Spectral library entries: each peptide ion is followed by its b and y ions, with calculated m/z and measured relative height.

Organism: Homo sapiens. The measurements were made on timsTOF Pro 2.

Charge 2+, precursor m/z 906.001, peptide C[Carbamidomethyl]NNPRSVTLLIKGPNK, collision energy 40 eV
358.208 67 y3+
415.230 100 y4+
656.409 70 y6+
983.625 39 y9+
1268.678 34 b11+

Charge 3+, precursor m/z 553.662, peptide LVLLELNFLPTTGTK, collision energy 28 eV
406.230 67 y4+
507.277 66 y5+
568.370 73 b5+
604.330 83 y6+
717.414 68 y7+
795.497 84 b7+
864.483 100 y8+
942.566 38 b8+
978.525 61 y9+

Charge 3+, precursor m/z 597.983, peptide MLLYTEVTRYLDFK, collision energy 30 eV
245.132 9 b2+
294.181 21 y2+
358.216 8 b3+
409.208 4 y3+
421.232 2 y6++
471.756 3 y7++
521.279 2 b4+
521.290 2 y8++
522.292 3 y4+
554.297 3 b9++
585.811 9 y9++
622.327 1 b5+
635.829 2 b10++
636.335 20 y10++
685.356 3 y5+
692.371 1 b11++
717.867 67 y11++
749.884 1 b12++
751.370 2 b6+
774.409 100 y12++
830.951 28 y13++
841.457 2 y6+
850.438 1 b7+
942.504 7 y7+
1041.573 3 y8+
1107.587 1 b9+
1170.615 3 y9+
1271.663 5 y10+
1383.734 1 b11+
1434.726 1 y11+
1547.810 1 y12+

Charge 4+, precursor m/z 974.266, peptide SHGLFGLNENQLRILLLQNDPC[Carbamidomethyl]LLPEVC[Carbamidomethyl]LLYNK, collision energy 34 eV
261.156 26 y2+
424.219 54 y3+
537.303 21 y4+
542.272 45 b5+
568.294 100 y9++
599.286 36 b11++
624.836 42 y10++
650.387 28 y5+
712.378 33 b7+
790.421 32 b14++
809.920 51 y13++
810.418 58 y6+
826.421 24 b8+
846.963 45 b15++
867.434 37 y14++
903.505 38 b16++
960.047 51 b17++
1024.076 32 b18++
1081.097 41 b19++
1135.582 88 y9+
1138.611 78 b20++
1248.666 15 y10+
1267.153 46 b22++
1323.695 52 b23++
1380.237 34 b24++
1618.833 24 y13+

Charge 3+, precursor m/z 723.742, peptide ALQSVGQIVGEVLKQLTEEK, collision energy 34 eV
276.155 27 y2+
313.187 31 b3+
400.219 32 b4+
499.287 41 b5+
506.246 11 y4+
544.322 16 y9++
556.309 20 b6+
608.843 36 y10++
637.354 65 y11++
684.367 38 b7+
686.888 59 y12++
743.430 71 y13++
747.388 37 y6+
775.949 34 b15++
797.452 17 b8+
807.459 23 y14++
835.970 96 y15++
875.483 32 y7+
885.504 40 y16++
896.520 22 b9+
929.020 100 y17++
988.567 16 y8+
993.049 32 y18++
1087.636 15 y9+
1216.678 6 y10+
1273.700 17 y11+
1294.737 8 b13+
1372.768 14 y12+
1485.852 23 y13+

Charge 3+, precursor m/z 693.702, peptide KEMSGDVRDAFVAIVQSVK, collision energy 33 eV
258.145 24 b2+
333.213 20 y3+
389.185 20 b3+
452.221 33 b8++
461.272 33 y4+
476.217 28 b4+
509.735 29 b9++
560.340 20 y5+
618.788 26 b11++
648.266 92 b6+
668.322 14 b12++
673.424 38 y6+
703.840 36 b13++
716.420 56 y13++
744.461 31 y7+
760.382 19 b14++
802.444 28 y15++
809.917 34 b15++
843.530 12 y8+
845.960 44 y16++
873.946 15 b16++
911.480 50 y17++
917.462 10 b17++
966.996 19 b18++
976.001 100 y18++
990.598 34 y9+
1018.462 10 b9+
1061.635 17 y10+
1089.499 13 b10+
1176.662 11 y11+
1236.568 25 b11+
1406.673 19 b13+
1519.757 11 b14+
1618.826 12 b15+

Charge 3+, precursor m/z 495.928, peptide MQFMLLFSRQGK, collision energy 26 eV
407.175 37 b3+
474.785 100 y8++
575.326 34 y5+
613.839 51 y10++
651.299 43 b5+
677.869 70 y11++
722.394 36 y6+
835.478 35 y7+
948.562 60 y8+
1079.603 5 y9+

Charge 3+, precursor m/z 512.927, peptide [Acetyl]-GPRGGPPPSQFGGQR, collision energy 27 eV
353.193 30 b3+
423.217 35 b9++
487.246 35 y9++
535.773 45 y10++
564.283 98 y11++
564.289 100 y5+
758.394 20 b8+
845.426 21 b9+
973.485 35 y9+